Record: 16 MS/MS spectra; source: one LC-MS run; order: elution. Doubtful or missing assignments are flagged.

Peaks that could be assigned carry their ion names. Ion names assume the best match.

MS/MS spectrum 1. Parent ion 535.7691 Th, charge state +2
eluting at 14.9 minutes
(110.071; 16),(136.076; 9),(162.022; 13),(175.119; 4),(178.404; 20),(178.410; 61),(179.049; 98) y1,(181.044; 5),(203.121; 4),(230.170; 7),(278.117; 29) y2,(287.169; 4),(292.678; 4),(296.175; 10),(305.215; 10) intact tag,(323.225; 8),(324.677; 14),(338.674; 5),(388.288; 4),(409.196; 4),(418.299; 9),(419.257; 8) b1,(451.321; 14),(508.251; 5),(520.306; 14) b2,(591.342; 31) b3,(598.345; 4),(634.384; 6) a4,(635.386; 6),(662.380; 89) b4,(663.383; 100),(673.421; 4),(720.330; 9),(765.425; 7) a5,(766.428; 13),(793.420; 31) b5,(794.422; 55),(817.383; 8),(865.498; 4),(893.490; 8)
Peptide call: [TMTpro]-NTAAMVC[Carbamidomethyl]
Conf.: very strong
Cleavages seen: 6 of 6
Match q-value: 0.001
Protein: Ribonucleoside-diphosphate reductase large subunit (RRM1, P23921)
Protein positions: 773-779
Specificity: one end was not made by the enzyme

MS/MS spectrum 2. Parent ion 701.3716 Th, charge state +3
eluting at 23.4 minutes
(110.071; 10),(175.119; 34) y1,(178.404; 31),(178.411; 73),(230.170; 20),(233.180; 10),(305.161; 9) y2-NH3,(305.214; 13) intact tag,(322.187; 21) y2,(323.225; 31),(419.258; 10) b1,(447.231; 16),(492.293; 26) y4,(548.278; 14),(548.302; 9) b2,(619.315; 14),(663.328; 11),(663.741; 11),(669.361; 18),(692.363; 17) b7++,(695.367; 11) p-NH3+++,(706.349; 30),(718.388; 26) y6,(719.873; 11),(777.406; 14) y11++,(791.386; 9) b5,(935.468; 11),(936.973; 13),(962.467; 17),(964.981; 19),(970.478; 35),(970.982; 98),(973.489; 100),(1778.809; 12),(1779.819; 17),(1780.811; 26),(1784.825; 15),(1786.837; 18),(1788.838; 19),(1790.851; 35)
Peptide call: [TMTpro]-NEGGEC[Carbamidomethyl]K[TMTpro]PEGLFR as its M+1 isotope
Conf.: very strong
Cleavages seen: 7 of 12
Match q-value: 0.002
Protein: Mitotic checkpoint serine/threonine-protein kinase BUB1 (BUB1, O43683)
Protein positions: 1008-1020

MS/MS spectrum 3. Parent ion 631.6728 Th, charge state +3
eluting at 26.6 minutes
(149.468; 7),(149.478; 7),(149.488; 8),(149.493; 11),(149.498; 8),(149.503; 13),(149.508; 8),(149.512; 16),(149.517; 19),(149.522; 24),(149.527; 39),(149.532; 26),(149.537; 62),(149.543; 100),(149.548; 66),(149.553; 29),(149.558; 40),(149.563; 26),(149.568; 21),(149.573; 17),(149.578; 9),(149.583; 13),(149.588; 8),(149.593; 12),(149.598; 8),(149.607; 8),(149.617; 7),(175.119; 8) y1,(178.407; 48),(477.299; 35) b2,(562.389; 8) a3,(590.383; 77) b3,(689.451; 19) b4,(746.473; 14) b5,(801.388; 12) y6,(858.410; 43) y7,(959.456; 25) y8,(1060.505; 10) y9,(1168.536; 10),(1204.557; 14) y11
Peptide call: [TMTpro]-TAIVGSTTGSNYYVR
Conf.: very strong
Cleavages seen: 9 of 14
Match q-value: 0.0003
Protein: 26S proteasome regulatory subunit 6B (PSMC4, P43686)
Protein positions: 100-114
Specificity: one end was not made by the enzyme

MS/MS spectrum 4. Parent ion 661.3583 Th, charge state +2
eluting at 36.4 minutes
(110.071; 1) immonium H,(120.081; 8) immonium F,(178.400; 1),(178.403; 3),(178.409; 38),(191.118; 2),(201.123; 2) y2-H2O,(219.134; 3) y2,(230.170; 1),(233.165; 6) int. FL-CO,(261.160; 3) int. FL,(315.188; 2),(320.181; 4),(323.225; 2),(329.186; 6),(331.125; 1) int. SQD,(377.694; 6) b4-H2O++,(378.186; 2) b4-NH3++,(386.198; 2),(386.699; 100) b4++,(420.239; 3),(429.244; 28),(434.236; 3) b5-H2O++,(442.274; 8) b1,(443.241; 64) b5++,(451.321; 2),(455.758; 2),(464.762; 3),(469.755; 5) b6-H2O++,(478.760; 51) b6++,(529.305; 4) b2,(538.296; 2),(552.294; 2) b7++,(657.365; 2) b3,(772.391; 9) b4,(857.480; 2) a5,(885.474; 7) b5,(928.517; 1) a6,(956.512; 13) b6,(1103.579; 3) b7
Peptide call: [TMTpro]-HSQDLAFLS
Conf.: very strong
Cleavages seen: 7 of 8
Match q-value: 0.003
Protein: Fatty acid synthase (FASN, P49327)
Protein positions: 444-452
Specificity: one end was not made by the enzyme

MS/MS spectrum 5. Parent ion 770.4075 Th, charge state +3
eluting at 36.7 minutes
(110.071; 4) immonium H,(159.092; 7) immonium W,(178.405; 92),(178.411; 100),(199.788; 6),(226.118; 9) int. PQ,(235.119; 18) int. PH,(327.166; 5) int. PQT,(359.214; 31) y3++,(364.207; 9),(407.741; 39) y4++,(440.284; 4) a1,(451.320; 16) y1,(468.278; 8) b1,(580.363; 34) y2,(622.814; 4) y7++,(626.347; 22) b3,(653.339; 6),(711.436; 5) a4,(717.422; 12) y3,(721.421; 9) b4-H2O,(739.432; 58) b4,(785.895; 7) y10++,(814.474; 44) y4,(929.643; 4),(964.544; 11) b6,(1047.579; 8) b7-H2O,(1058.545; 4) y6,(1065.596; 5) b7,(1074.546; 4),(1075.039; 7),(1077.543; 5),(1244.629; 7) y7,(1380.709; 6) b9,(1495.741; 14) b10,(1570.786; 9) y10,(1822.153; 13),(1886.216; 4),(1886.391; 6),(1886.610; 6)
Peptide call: [TMTpro]-YGTLPQTWEDPHEK[TMTpro]
Conf.: very strong
Cleavages seen: 11 of 13
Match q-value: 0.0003
Protein: Inorganic pyrophosphatase 2, mitochondrial (PPA2, Q9H2U2)
Protein positions: 142-155
Specificity: one end was not made by the enzyme

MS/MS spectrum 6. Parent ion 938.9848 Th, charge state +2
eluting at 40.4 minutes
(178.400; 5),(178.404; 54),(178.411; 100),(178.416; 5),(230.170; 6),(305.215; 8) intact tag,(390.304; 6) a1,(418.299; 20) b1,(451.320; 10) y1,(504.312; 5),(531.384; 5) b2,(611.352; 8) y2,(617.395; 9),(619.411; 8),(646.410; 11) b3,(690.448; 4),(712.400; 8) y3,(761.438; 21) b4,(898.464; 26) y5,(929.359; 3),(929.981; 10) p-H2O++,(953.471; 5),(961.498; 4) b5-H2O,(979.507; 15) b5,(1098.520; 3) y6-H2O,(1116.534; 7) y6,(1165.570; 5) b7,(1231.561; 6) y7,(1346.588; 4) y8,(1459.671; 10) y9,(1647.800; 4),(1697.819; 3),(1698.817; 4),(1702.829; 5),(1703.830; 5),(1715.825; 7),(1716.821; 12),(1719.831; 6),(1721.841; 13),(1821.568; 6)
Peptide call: [TMTpro]-ILDDW[Dioxidation]GETC[Carbamidomethyl]K[TMTpro]
Conf.: strong
Cleavages seen: 8 of 9
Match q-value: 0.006
Protein: Mesencephalic astrocyte-derived neurotrophic factor (MANF, P55145)
Protein positions: 143-152

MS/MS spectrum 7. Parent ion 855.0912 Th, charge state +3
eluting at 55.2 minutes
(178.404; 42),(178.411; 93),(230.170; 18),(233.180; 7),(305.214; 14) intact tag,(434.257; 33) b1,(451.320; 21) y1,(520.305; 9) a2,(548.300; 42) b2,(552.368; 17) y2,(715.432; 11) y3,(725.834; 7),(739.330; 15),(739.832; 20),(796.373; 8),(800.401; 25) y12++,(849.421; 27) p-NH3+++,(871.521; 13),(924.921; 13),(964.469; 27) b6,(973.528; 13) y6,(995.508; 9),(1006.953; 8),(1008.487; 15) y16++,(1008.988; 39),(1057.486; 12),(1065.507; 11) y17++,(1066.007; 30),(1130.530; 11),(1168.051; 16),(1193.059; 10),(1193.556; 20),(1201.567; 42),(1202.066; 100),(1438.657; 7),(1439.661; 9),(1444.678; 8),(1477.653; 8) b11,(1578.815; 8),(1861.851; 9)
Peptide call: [TMTpro]-ENPGFDFSGAEISGNYTK[TMTpro] and a sodium ion in place of a proton (+21.982 Da), position not fixed by the fragments
Conf.: weak

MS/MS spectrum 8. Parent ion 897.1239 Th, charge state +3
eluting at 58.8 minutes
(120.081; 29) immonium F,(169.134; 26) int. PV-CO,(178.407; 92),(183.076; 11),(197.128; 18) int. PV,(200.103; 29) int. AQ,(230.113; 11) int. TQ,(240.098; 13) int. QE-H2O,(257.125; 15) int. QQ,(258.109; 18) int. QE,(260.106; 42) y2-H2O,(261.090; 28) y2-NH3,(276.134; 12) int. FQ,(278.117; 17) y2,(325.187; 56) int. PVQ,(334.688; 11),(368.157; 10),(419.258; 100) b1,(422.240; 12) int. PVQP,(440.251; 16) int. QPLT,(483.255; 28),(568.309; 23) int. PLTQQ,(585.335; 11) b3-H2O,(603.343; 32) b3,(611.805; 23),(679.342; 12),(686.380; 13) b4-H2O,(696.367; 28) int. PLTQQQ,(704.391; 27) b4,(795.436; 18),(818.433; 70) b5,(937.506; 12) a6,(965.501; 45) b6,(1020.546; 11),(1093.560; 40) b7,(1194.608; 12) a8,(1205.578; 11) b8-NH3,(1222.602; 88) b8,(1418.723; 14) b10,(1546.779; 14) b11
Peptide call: [TMTpro]-NPSTNFQEPVQPLTQQQVAQM
Conf.: very strong
Cleavages seen: 10 of 20
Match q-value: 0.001
Protein: Spermidine synthase (SRM, P19623)
Protein positions: 254-274
Specificity: one end was not made by the enzyme

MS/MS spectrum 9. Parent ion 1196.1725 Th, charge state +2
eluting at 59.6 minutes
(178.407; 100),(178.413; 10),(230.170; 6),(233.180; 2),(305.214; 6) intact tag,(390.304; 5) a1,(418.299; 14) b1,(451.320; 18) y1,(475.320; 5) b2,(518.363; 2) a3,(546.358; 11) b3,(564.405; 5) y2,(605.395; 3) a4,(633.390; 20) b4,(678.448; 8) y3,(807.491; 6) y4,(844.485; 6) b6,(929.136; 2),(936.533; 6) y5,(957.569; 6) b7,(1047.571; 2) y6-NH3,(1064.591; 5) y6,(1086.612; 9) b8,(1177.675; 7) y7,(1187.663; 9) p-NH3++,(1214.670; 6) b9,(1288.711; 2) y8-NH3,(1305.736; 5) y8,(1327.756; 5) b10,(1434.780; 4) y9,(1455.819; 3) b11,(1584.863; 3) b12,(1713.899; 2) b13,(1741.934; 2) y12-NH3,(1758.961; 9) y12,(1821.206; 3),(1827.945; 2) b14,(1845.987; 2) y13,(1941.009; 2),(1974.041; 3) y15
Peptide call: [TMTpro]-LGASPNLEQLQEENLK[TMTpro]
Conf.: very strong
Cleavages seen: 14 of 15
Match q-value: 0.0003
Protein: Arginine--tRNA ligase, cytoplasmic (RARS1, P54136)
Protein positions: 35-50
Specificity: one end was not made by the enzyme

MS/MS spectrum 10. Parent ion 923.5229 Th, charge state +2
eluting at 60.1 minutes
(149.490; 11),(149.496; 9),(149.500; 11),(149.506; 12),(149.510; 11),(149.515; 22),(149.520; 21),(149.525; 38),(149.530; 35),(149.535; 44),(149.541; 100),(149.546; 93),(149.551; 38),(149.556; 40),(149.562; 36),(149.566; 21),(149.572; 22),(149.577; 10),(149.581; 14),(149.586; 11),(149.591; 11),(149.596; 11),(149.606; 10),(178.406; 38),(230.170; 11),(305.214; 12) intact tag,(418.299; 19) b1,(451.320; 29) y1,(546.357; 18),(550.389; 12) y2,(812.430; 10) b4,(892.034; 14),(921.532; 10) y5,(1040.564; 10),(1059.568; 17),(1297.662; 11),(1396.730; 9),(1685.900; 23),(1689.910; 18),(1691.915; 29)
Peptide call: [TMTpro]-LSC[Carbamidomethyl]FINQEVK[TMTpro]
Conf.: strong
Cleavages seen: 5 of 9
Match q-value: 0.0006
Protein: Ubiquitin carboxyl-terminal hydrolase 14 (USP14, P54578)
Protein positions: 275-284
Specificity: one end was not made by the enzyme

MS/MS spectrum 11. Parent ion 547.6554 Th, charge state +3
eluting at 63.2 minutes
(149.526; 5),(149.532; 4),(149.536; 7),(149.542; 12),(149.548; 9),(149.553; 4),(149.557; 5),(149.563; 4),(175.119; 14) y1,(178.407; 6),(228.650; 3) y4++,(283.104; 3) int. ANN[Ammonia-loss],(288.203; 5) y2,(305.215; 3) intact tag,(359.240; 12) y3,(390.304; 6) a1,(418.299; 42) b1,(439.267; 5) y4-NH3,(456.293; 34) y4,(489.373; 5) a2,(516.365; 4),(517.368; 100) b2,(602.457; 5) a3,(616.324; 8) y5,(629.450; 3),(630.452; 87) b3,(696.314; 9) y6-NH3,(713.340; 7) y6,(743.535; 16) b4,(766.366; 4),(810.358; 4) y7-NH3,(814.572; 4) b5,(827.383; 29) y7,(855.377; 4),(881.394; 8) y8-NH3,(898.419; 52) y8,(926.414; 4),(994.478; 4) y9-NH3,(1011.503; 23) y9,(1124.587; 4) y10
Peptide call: [TMTpro]-LVILANN[Ammonia-loss]C[Carbamidomethyl]PALR
Conf.: moderate

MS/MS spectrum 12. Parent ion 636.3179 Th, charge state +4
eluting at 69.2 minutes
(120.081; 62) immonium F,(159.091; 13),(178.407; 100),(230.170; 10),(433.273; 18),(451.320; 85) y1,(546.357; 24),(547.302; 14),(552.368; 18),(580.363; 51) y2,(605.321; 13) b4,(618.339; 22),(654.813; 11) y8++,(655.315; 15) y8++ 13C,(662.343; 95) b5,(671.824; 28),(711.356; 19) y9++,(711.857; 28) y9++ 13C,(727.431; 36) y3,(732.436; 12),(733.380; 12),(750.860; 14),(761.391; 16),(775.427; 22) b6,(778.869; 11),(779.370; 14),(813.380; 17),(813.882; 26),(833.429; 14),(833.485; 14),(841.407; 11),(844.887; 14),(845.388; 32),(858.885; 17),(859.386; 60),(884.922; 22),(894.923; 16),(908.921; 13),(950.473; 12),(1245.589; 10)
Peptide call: [TMTpro]-EGGGGISC[Carbamidomethyl]VLQDGC[Carbamidomethyl]VFEK[TMTpro] with a sodium ion in place of a proton (+21.982 Da); the site is not settled
Conf.: weak

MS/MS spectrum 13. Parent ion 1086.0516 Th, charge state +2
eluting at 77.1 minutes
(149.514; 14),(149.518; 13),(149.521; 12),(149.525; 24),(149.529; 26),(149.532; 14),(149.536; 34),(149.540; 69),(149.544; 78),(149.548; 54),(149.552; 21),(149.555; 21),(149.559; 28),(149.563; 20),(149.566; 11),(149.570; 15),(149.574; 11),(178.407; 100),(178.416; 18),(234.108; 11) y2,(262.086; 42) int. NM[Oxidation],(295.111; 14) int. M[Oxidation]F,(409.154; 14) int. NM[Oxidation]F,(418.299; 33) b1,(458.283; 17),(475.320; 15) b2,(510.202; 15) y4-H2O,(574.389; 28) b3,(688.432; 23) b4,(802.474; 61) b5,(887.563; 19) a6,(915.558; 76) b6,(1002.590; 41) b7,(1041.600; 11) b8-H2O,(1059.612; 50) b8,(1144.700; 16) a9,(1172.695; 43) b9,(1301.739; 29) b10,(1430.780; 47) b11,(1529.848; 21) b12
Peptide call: [TMTpro]-LGVNNISGIEEVNM[Oxidation]FTN
Conf.: very strong
Cleavages seen: 13 of 16
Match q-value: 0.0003
Protein: Transcription factor BTF3 (BTF3, P20290)
Protein positions: 95-111
Specificity: one end was not made by the enzyme

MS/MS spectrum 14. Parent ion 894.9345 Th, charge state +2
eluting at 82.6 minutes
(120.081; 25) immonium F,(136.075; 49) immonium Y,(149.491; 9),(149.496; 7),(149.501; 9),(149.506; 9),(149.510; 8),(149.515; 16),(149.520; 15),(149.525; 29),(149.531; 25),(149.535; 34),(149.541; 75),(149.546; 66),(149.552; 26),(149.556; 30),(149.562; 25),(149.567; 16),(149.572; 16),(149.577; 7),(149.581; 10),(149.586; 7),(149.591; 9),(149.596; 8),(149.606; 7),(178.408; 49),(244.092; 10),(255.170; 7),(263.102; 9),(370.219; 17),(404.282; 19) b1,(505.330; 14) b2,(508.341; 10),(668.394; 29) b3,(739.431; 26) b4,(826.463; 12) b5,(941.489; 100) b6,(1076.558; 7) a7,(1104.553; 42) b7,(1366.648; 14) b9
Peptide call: [TMTpro]-VTYASDYFDQLY
Conf.: very strong
Cleavages seen: 8 of 11
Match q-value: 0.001
Protein: Glutamine--tRNA ligase (QARS1, P47897)
Protein positions: 332-343
Specificity: one end was not made by the enzyme

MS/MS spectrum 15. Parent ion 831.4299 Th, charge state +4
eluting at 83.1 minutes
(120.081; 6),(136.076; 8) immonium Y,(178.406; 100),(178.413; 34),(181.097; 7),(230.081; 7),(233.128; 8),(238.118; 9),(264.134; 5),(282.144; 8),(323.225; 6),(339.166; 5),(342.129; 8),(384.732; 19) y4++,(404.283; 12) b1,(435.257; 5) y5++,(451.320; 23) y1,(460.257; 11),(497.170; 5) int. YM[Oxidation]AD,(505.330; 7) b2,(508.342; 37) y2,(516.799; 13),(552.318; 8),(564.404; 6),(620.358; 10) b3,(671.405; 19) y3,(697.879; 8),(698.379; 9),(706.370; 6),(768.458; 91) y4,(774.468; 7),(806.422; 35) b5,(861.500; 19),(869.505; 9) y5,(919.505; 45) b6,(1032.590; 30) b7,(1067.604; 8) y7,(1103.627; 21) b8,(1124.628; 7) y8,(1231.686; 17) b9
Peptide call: [TMTpro]-VTN[Deamidated]GELLAQYM[Oxidation]ADAASELGPTTPYGK[TMTpro]
Conf.: very strong
Cleavages seen: 15 of 25
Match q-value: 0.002
Protein: Endophilin-B2 (SH3GLB2, Q9NR46)
Protein positions: 88-113

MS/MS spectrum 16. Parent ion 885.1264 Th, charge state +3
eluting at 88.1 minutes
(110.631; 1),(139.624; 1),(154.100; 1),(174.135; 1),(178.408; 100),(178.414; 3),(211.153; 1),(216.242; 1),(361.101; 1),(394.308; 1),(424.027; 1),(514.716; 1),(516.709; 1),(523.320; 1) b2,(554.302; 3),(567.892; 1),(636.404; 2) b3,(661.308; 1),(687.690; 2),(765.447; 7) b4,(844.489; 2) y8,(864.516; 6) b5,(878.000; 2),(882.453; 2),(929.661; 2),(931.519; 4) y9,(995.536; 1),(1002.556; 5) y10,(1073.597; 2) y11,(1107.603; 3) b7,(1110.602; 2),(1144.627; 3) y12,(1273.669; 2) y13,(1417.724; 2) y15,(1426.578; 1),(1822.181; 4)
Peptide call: [TMTpro]-AFLEVNEEGSEAAASTVIS[Formyl]IAGR
Conf.: weak
Alternative assignments: [TMTpro]-AFLEVNEEGSEAAAST[Formyl]VISIAGR (very weak)
Protein: Antithrombin-III (SERPINC1, P41361)
Protein positions: 404-426

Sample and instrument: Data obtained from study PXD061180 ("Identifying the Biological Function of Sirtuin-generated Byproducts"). The sample analysed here came from Homo sapiens. Protease for the digest: trypsin. Instrument and fragmentation method: Orbitrap Fusion Lumos, HCD.